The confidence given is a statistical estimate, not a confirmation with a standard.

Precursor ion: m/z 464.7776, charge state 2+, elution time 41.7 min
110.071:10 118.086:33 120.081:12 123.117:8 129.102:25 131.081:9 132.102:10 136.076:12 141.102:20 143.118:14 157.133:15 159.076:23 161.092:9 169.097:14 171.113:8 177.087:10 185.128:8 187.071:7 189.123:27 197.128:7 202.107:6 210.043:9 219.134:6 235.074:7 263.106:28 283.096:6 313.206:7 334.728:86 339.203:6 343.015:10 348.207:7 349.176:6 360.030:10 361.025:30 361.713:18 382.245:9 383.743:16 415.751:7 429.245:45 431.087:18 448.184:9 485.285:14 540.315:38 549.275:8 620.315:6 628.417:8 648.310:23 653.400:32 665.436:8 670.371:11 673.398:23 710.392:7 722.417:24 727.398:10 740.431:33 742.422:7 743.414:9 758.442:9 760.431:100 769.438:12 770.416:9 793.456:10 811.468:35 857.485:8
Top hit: KPVTNISAV (confidence 0.95)
Chemical formula: C41H73N11O13
Monoisotopic mass: 927.5389 Da
Intensity explained: 24%
Species: Homo sapiens
Identified fragments: y_1 = 118.09, y_2 = 189.12, b_5 = 540.32, b_6 = 653.40, b_7 = 740.43, b_8 = 811.47, y_2-H2O = 171.11, b_7-H2O = 722.42, b_7-H2O^2 = 361.71, b_8-H2O = 793.46

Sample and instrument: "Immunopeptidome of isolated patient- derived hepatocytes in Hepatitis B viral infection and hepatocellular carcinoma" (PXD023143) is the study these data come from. The sample under study is from Homo sapiens. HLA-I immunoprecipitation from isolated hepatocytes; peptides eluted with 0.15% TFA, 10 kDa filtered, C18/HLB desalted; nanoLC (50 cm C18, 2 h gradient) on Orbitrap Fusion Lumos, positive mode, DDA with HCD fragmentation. Prep note: protease digestion skipped. Data were collected with HCD fragmentation on Orbitrap Fusion Lumos.